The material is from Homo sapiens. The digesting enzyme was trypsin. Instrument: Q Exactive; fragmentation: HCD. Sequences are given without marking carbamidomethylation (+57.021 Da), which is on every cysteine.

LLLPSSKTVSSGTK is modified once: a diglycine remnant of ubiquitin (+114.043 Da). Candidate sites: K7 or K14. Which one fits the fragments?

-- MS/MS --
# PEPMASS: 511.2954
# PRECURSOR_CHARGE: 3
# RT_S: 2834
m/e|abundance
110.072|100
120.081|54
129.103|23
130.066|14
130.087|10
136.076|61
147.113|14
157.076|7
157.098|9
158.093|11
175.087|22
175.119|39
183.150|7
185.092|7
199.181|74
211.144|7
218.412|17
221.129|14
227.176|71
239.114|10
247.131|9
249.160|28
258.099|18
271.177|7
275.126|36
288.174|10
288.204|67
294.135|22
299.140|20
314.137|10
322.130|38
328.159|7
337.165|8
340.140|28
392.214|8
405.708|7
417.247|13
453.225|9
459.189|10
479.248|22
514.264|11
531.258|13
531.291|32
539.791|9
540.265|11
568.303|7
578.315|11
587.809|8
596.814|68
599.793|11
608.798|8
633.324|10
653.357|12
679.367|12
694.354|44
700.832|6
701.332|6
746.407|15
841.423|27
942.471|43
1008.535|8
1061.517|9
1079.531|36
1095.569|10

The site that agrees with y1 at 147.113, y5 at 479.248 and y7 at 679.367 is K7 and not K14. The location is K7: LLLPSSK[GG]TVSSGTK.

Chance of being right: 99%
Ions assigned: {"a2": 199.181, "b2": 227.176, "y11++": 596.814, "y1-H2O": 129.103, "y5": 479.248, "y1": 147.113, "y7": 679.367, "y12++": 653.357, "internal PSSK[GG]": 514.264, "y6": 578.315, "y10": 1095.569, "y1-NH3": 130.087, "y11-H2O++": 587.809, "y4": 392.214, "y9": 1008.535}